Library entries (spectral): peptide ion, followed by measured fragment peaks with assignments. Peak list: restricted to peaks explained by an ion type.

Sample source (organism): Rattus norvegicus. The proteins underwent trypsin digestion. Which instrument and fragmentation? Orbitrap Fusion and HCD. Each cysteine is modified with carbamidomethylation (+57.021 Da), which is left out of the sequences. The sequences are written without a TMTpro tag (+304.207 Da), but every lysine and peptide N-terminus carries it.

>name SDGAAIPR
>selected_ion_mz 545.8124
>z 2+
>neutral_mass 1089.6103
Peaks
158.092 (13) (y1-NH3),
175.119 (26) (y1),
200.103 (4) (int(GAA)),
255.145 (56) (y2-NH3),
272.172 (42) (y2),
305.215 (8) (tag ion),
315.130 (6) (int(DGAA)),
385.256 (5) (y3),
392.246 (5) (b1),
456.293 (4) (y4),
507.273 (18) (b2),
564.294 (7) (b3),
584.351 (100) (y6),
607.337 (5) (a4),
635.331 (24) (b4),
678.374 (6) (a5),
699.380 (5) (y7),
706.369 (57) (b5),
791.457 (5) (a6),
819.453 (16) (b6)
Confidence: 99%

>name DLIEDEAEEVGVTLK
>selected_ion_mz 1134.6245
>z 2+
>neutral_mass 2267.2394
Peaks
201.123 (5) (int(VT)),
245.077 (7) (int(ED)),
305.214 (39) (tag ion),
420.241 (57) (b1),
451.320 (100) (y1),
505.330 (11) (a2),
533.326 (34) (b2),
564.404 (26) (y2),
618.414 (5) (a3),
646.409 (38) (b3),
665.451 (43) (y3),
764.521 (5) (y4),
775.452 (22) (b4),
821.541 (28) (y5),
890.478 (29) (b5),
920.609 (14) (y6),
991.528 (4) (a6),
1019.522 (17) (b6),
1090.558 (14) (b7),
1178.691 (7) (y8),
1219.601 (15) (b8),
1320.651 (4) (a9),
1348.644 (19) (b9),
1447.712 (10) (b10),
1504.736 (8) (b11),
1622.851 (4) (y12)
Confidence: 99%